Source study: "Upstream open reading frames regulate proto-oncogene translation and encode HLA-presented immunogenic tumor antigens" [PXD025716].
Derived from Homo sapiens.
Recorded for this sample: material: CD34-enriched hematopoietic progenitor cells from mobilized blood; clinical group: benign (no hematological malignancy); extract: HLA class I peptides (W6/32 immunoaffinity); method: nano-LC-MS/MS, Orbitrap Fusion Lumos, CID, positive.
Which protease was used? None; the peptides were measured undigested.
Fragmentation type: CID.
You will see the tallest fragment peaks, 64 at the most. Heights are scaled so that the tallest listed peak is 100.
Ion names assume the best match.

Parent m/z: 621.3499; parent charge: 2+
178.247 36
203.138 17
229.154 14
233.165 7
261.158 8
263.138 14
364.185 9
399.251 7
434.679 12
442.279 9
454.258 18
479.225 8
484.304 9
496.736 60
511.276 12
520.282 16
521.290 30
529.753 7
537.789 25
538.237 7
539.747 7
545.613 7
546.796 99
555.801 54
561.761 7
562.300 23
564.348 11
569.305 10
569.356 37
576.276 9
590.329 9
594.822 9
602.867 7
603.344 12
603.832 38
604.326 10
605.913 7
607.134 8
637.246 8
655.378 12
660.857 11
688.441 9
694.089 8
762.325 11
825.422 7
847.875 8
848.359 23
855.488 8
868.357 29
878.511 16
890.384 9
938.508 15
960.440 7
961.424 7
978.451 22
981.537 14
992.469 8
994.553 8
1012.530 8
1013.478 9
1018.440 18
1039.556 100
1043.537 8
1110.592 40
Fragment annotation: 203.138 y2+; 655.378 y6+; 855.488 y8+; 521.290 y9++; 825.422 b7+; 938.508 b8+; 1039.556 b9+; 520.282 b9++; 1110.592 b10+; 555.801 b10++; 569.305 b5-H2O+; 511.276 b9-H2O++; 546.796 b10-H2O++
Leading candidate: SLWSLTHLTAL
Confidence: high
Other contenders: none found
Mods: none | Formula: C58H92N14O16 | Calculated mass: 1240.6816 Da | Precursor error: +3.0 ppm | Matched intensity: 38% | Cleavages seen: 7 of 10 | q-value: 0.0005 | Order not fixed by the main ion series: S1-L2, S4-L5, T6-H7